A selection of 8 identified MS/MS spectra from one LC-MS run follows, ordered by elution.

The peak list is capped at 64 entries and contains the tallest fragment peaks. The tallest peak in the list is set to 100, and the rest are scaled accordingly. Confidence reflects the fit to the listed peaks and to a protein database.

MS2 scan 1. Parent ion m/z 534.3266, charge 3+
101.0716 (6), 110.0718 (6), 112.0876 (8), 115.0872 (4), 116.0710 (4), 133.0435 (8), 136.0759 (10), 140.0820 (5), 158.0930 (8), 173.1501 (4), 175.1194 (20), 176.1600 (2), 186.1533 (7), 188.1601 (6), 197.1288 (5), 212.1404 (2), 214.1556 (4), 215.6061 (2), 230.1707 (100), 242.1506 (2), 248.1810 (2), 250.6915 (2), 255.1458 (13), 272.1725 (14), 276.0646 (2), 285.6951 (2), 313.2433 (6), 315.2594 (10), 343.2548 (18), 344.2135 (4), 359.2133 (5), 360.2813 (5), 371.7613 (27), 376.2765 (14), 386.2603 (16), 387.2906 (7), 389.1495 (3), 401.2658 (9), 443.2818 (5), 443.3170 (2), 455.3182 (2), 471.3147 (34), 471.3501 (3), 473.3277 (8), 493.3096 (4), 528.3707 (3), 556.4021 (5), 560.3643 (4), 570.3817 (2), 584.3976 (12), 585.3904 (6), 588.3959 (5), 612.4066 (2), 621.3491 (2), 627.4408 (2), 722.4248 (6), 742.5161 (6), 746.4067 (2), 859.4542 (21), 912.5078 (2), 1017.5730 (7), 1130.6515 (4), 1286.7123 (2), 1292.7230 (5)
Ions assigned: cleaved tag at 230.1707; b2 at 471.3147; y4 2+ at 371.7613; b5 at 859.4542; y1 at 175.1194; b1 at 343.2548; y2 at 272.1725; y2-NH3 at 255.1458; b3 at 584.3976; a1 at 315.2594; imm C(cam) at 133.0435; y1-NH3 at 158.0930; imm R-NH3 at 112.0876; y6 at 1017.5730; imm Q at 101.0716; y4 at 742.5161; a3 at 556.4021; y7 at 1130.6515; internal-IC(cam)D at 389.1495; y8-NH3 2+ at 621.3491; y3-NH3 at 612.4066; internal-C(cam)DIK(tmt) at 746.4067; a2 at 443.3170
Best candidate: (tmt)-LQIC(cam)DIK(tmt)PR
Assignment confidence: 99%
Molecular formula: C65[13C]8H127N17[15N]2O18S
Precursor error: +2.7 ppm
Organism: Mus musculus

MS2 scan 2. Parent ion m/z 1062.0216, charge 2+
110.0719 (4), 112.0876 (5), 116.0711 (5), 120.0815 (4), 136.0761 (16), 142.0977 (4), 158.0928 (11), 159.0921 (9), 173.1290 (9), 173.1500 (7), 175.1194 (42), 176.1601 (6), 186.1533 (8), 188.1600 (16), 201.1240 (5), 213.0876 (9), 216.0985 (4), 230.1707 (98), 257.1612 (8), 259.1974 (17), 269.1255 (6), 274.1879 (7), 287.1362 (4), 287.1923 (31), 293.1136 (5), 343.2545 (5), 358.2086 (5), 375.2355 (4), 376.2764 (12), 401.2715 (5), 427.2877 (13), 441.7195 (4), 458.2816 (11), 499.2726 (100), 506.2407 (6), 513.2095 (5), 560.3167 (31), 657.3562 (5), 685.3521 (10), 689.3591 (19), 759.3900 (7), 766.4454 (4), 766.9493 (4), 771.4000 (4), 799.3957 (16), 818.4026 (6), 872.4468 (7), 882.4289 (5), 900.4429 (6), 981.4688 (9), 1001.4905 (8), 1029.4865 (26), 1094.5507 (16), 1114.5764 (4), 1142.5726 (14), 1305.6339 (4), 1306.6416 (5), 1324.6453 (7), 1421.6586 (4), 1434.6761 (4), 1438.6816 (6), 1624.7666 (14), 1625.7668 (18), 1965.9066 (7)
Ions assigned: b3 at 499.2726; cleaved tag at 230.1707; y1 at 175.1194; y6 at 560.3167; b1 at 287.1923; b7 at 1029.4865; y7 at 689.3591; y14 isotope at 1625.7668; a1 at 259.1974; imm Y at 136.0761; b5 at 799.3957; y10 at 1094.5507; b8 at 1142.5726; y14 at 1624.7666; y1-NH3 at 158.0928; b4 at 685.3521; internal-PD at 213.0876; y9 at 981.4688; imm W at 159.0921; internal-TV-CO at 173.1290; a7 at 1001.4905; y2-NH3 at 257.1612; y2 at 274.1879; y12 at 1324.6453; a6 at 872.4468; b6 at 900.4429; y8 at 818.4026; y13 at 1438.6816; a4 at 657.3562; internal-TV at 201.1240; internal-YE at 293.1136; b6-H2O at 882.4289; internal-PDWN at 513.2095; y12-H2O at 1306.6416; imm R-NH3 at 112.0876; y3-NH3 at 358.2086; a5 at 771.4000; y3 at 375.2355; b9 at 1305.6339; y13-NH3 at 1421.6586; internal-NT at 216.0985; b10 at 1434.6761; a8 at 1114.5764; internal-GGAT at 287.1362
Best candidate: (tmt)-GPDWNTELYEEGGATVR
Assignment confidence: 99%
Molecular formula: C90[13C]4H140N23[15N]O32
Precursor error: +5.5 ppm
Organism: Mus musculus

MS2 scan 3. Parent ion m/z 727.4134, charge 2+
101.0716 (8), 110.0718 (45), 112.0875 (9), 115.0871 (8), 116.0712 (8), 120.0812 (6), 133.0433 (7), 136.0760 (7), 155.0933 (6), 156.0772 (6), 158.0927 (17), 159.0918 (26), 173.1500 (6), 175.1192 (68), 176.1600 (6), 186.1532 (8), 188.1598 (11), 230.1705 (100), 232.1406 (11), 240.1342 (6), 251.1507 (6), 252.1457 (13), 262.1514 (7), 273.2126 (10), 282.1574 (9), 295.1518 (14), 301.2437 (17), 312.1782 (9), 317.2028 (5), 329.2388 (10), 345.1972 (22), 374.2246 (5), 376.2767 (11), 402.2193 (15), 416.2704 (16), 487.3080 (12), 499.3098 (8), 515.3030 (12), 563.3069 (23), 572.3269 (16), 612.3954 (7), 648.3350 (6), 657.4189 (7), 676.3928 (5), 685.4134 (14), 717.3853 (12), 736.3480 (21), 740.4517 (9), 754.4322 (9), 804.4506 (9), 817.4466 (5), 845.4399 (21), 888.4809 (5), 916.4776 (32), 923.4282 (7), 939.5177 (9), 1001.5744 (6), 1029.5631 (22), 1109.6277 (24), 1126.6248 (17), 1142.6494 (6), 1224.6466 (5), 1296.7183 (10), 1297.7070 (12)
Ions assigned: cleaved tag at 230.1705; y1 at 175.1192; imm H at 110.0718; b7 at 916.4776; y10 at 1109.6277; b8 at 1029.5631; b1 at 345.1972; b6 at 845.4399; y1-NH3 at 158.0927; b4 at 572.3269; b2 at 402.2193; y2-NH3 at 295.1518; b5 at 685.4134; b3 at 515.3030; a3 at 487.3080; imm R-NH3 at 112.0875; y2 at 312.1782; y8 at 939.5177; imm C(cam) at 133.0433; a5 at 657.4189; internal-IH at 251.1507; b9 at 1142.6494; a7 at 888.4809; a2 at 374.2246; a1 at 317.2028; a6 at 817.4466
Best candidate: (tmt)-DGLGLC(cam)ALIHR
Assignment confidence: 99%
Molecular formula: C60[13C]4H109N18[15N]O17S
Precursor error: +3.3 ppm
Organism: Mus musculus

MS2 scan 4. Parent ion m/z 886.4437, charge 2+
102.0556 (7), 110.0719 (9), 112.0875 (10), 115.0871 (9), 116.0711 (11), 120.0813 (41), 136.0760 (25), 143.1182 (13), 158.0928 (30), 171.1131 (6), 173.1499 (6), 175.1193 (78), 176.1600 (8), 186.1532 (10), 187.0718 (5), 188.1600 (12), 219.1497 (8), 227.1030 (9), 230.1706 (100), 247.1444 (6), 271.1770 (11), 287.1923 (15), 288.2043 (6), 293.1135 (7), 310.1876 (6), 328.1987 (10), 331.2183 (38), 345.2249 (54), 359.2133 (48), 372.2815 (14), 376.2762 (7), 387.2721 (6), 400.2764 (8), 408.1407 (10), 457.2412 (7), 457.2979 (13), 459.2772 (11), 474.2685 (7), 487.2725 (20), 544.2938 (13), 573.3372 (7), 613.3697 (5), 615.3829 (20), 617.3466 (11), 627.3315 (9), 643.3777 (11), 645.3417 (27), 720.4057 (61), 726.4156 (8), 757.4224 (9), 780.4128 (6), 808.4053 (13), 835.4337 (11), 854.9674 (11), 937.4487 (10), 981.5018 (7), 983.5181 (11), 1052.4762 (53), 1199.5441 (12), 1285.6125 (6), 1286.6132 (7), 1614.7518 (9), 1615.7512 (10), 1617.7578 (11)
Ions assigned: cleaved tag at 230.1706; y1 at 175.1193; y6 at 720.4057; y3 at 345.2249; b7 at 1052.4762; b1 at 359.2133; imm F at 120.0813; a1 at 331.2183; y1-NH3 at 158.0928; b4 at 645.3417; imm Y at 136.0760; b2 at 487.2725; b3 at 544.2938; b5 at 808.4053; internal-GL-CO at 143.1182; b8 at 1199.5441; a4 at 617.3466; a2 at 459.2772; y7 at 835.4337; y2-NH3 at 271.1770; y3-NH3 at 328.1987; internal-YED at 408.1407; imm R-NH3 at 112.0875; b6 at 937.4487; b4-H2O at 627.3315; internal-FV-CO at 219.1497; internal-YE at 293.1135; y4-NH3 at 457.2412; imm E at 102.0556; y5 at 573.3372; y11 isotope at 1286.6132; y4 at 474.2685; internal-GL at 171.1131; a5 at 780.4128; y11 at 1285.6125; y2 at 288.2043; internal-FV at 247.1444; internal-EG at 187.0718
Best candidate: (tmt)-EQGTYEDFVEGLR
Assignment confidence: 99%
Molecular formula: C75[13C]4H119N18[15N]O27
Precursor error: +5.7 ppm
Organism: Mus musculus

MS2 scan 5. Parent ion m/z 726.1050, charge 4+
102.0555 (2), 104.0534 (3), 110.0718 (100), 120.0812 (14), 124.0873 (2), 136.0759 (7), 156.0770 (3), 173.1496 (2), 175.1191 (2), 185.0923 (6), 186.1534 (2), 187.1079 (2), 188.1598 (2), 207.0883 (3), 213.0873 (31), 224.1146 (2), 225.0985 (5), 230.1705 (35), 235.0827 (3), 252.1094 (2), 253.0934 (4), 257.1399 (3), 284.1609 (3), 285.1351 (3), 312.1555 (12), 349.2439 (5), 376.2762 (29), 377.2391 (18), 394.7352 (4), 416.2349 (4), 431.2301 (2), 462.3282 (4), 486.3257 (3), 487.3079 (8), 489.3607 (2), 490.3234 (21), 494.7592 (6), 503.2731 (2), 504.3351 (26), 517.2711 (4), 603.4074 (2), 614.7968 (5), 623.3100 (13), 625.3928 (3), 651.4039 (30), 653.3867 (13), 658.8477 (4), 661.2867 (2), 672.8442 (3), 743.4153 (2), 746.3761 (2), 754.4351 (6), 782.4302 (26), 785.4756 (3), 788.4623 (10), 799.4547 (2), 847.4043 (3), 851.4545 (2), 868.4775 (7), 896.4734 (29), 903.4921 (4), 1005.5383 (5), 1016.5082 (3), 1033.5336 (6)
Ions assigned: imm H at 110.0718; cleaved tag at 230.1705; internal-PD at 213.0873; y3 at 651.4039; y1 at 376.2762; b5 at 896.4734; y2 at 504.3351; b4 at 782.4302; b2 at 490.3234; b1 at 377.2391; imm F at 120.0812; b3 at 653.3867; b8 2+ at 623.3100; internal-PDV at 312.1555; y4 at 788.4623; y2-NH3 at 487.3079; imm Y at 136.0759; a5 at 868.4775; internal-PD-CO at 185.0923; b6 at 1033.5336; a4 at 754.4351; a6 at 1005.5383; a1 at 349.2439; internal-DH-CO at 225.0985; b8-NH3 2+ at 614.7968; y4 2+ at 394.7352; y5 at 903.4921; a2 at 462.3282; internal-DH at 253.0934; b6 2+ at 517.2711; b9 2+ at 672.8442; internal-HF-CO at 257.1399; internal-HF at 285.1351; b12 2+ at 847.4043; a3 at 625.3928; imm M at 104.0534; y2-H2O at 486.3257; b6-NH3 at 1016.5082; imm E at 102.0555; b10 2+ at 746.3761; internal-NH at 252.1094; internal-NH-CO at 224.1146; internal-PDVFSD at 661.2867
Best candidate: (tmt)-FIYENHPDVFSDSSMDHFQK(tmt)
Assignment confidence: 99%
Molecular formula: C126[13C]8H191N29[15N]2O39S
Precursor error: +2.2 ppm
Organism: Mus musculus

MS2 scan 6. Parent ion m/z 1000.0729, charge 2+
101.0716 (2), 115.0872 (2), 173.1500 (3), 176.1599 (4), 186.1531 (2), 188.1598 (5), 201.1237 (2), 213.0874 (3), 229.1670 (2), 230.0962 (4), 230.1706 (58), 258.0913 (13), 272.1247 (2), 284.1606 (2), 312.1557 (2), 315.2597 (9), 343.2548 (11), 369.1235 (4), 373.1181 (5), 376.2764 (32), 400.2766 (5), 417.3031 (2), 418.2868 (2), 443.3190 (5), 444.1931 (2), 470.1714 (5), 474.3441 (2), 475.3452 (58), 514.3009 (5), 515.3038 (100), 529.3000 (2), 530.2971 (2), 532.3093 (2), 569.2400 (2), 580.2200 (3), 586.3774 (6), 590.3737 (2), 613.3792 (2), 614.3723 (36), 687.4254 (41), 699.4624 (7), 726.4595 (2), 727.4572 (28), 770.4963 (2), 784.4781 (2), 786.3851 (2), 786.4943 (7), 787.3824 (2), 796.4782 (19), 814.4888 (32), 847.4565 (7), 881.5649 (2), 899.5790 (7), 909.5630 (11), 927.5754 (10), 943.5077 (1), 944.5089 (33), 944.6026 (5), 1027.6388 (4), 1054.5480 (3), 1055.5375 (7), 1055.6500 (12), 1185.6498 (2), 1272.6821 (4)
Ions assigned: b3 at 515.3038; y2 at 475.3452; cleaved tag at 230.1706; y4 at 687.4254; b4 at 614.3723; y6 at 944.5089; b6 at 814.4888; y1 at 376.2764; b5 at 727.4572; b6-H2O at 796.4782; internal-PC(cam) at 258.0913; b1 at 343.2548; b7-H2O at 909.5630; b7 at 927.5754; a1 at 315.2597; a7 at 899.5790; y5 at 847.4565; a5 at 699.4624; a6 at 786.4943; y7-NH3 at 1055.5375; a4 at 586.3774; b2 at 400.2766; internal-PC(cam)PD at 470.1714; internal-C(cam)PD at 373.1181; internal-PC(cam)-CO at 230.0962; y9 at 1272.6821; internal-PD at 213.0874; y7-H2O at 1054.5480; internal-PC(cam)PDV at 569.2400; internal-GDV at 272.1247; y3 at 590.3737; internal-IS at 201.1237; internal-PDV at 312.1557; y8 at 1185.6498; imm Q at 101.0716
Best candidate: (tmt)-LGDVISIQPC(cam)PDVK(tmt)
Assignment confidence: 99%
Molecular formula: C83[13C]8H153N19[15N]2O26S
Precursor error: +4.4 ppm
Organism: Mus musculus

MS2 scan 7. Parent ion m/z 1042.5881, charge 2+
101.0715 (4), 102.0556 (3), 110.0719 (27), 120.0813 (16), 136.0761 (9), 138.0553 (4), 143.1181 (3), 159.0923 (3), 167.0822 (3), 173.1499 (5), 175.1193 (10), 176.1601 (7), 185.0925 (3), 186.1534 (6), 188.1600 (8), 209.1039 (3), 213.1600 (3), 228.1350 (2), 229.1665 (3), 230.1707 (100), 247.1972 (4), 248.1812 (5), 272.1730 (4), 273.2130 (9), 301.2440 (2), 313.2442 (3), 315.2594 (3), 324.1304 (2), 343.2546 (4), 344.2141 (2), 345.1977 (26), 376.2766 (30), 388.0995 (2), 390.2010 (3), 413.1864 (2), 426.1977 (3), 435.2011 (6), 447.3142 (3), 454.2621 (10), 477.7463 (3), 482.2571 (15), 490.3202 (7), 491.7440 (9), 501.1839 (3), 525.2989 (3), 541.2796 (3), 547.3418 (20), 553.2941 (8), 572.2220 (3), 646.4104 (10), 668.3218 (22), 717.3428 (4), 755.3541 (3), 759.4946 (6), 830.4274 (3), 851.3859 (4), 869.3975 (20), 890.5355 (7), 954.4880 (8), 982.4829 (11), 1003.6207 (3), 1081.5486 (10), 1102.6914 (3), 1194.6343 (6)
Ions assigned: cleaved tag at 230.1707; y1 at 376.2766; imm H at 110.0719; b1 at 345.1977; b4 at 668.3218; b6 at 869.3975; y3 at 547.3418; b2 at 482.2571; b7 at 982.4829; y4 at 646.4104; a2 at 454.2621; b8 at 1081.5486; b7 2+ at 491.7440; b3 at 553.2941; a7 at 954.4880; y6 at 890.5355; y2 at 490.3202; y5 at 759.4946; b9 at 1194.6343; b6-H2O at 851.3859; y7 at 1003.6207; b5 at 755.3541; a3 at 525.2989; y8 at 1102.6914; internal-IV at 213.1600; b8 2+ at 541.2796; internal-HA at 209.1039; internal-HAD at 324.1304; internal-NI at 228.1350
Best candidate: (tmt)-DHADSNIVIMLVGNK(tmt)
Assignment confidence: 99%
Molecular formula: C85[13C]8H156N22[15N]2O27S
Precursor error: +5.5 ppm

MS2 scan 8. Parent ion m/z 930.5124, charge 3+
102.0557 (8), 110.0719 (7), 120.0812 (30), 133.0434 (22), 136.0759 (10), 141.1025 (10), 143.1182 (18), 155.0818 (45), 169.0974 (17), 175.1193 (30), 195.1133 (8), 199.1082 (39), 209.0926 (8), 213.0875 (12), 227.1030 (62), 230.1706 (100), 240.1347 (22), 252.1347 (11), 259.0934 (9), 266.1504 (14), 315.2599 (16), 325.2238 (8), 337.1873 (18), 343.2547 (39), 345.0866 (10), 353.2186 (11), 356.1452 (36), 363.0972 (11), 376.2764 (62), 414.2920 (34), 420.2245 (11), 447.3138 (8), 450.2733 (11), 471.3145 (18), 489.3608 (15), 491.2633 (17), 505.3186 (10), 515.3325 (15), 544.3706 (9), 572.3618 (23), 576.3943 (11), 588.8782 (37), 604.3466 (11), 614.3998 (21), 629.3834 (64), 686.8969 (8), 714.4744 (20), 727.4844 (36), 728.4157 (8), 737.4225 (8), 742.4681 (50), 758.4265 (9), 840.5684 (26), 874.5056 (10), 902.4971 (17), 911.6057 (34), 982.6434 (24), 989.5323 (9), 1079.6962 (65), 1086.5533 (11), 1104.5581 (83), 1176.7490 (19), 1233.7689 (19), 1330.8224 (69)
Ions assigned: cleaved tag at 230.1706; b9 at 1104.5581; y13 at 1330.8224; y10 at 1079.6962; b5 at 629.3834; internal-PE at 227.1030; b6 at 742.4681; internal-PG at 155.0818; internal-PE-CO at 199.1082; b1 at 343.2547; y11 2+ at 588.8782; y6 at 727.4844; internal-PEE at 356.1452; b2 at 414.2920; y8 at 911.6057; y1 at 175.1193; y7 at 840.5684; y9 at 982.6434; b4 at 572.3618; internal-PAA at 240.1347; imm C(cam) at 133.0434; y5 at 614.3998; a6 at 714.4744; y11 at 1176.7490; y12 at 1233.7689; internal-PPAA at 337.1873; b3 at 471.3145; b7 at 902.4971; internal-PGPPAA at 491.2633; internal-PA at 169.0974; a1 at 315.2599; y4 at 515.3325; internal-PPA at 266.1504; internal-DP at 213.0875; internal-PGP at 252.1347; internal-PAAI at 353.2186; internal-PGPPA at 420.2245; internal-C(cam)SD at 363.0972; b9-H2O at 1086.5533; internal-PPAAI at 450.2733; a7 at 874.5056; internal-C(cam)SD-H2O at 345.0866; internal-PA-CO at 141.1025; a4 at 544.3706; internal-EE at 259.0934; b8 at 989.5323; internal-PP at 195.1133; imm E at 102.0557; internal-PE-H2O at 209.0926
Best candidate: (tmt)-LAGTGLC(cam)SDPEEPGPPAAIIVNLLR
Assignment confidence: 99%
Molecular formula: C120[13C]4H206N31[15N]O38S
Precursor error: +5.6 ppm
Organism: Mus musculus

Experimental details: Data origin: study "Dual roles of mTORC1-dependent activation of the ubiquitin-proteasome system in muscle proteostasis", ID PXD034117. Taxonomy: Mus musculus. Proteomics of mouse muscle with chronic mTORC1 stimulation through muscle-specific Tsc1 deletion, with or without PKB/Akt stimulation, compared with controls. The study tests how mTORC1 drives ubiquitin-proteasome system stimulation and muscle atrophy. Sample conditions: material: skeletal muscle. Peptides were produced with trypsin as the protease. Spectra were acquired on Q Exactive HF.